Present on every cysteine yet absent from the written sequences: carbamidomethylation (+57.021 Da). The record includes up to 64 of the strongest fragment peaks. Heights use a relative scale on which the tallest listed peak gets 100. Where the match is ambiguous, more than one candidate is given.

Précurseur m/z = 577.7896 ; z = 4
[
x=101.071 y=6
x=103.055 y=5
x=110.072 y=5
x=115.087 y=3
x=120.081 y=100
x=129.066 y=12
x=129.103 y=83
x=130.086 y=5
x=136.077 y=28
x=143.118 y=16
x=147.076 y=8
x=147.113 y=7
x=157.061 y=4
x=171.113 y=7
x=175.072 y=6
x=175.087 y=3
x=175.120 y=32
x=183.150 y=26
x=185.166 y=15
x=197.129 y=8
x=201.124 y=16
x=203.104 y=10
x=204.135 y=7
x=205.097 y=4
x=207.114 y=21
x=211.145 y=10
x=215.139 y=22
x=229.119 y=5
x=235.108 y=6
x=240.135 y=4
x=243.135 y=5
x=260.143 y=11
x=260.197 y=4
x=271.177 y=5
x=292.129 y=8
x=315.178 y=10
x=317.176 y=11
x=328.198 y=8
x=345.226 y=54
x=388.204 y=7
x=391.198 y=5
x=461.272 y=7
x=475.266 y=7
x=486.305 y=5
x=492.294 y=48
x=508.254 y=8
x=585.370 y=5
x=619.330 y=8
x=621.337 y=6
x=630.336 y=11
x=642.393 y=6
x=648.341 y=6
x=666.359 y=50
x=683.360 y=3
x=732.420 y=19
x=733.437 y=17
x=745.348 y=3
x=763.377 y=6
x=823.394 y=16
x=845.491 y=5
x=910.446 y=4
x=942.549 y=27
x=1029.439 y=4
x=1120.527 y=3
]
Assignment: MKQEYSDFKDISGLSSFGIR [probable]
Precursor mass error: +3.8 ppm
Intensity explained: 52%
Backbone bonds with an ion: 7 of 19
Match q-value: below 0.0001
Interpreted peaks: immonium Q at 101.071 | immonium F at 120.081 | immonium Y at 136.077 | int(GL-CO) at 143.118 | int(SS-CO) at 147.076 | int(SS-H2O) at 157.061 | int(GL) at 171.113 | int(SS) at 175.072 | y1+ at 175.120 | int(IS) at 201.124 | int(FG) at 205.097 | int(SF-CO) at 207.114 | int(DI) at 229.119 | int(SF) at 235.108 | b2+ at 260.143 | y2-NH3+ at 271.177 | int(SFG) at 292.129 | y3-NH3+ at 328.198 | y3+ at 345.226 | b3+ at 388.204 | int(DFK) at 391.198 | y4-NH3+ at 475.266 | y4+ at 492.294 | y6+ at 666.359 | b8+ at 1029.439

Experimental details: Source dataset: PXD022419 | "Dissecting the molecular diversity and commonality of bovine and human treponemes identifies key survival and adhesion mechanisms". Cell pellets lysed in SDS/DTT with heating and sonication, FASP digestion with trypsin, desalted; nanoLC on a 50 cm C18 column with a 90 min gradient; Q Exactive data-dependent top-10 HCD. Experimental condition: material: cell pellet. Protease used: trypsin. Mass spectrometer: Q Exactive.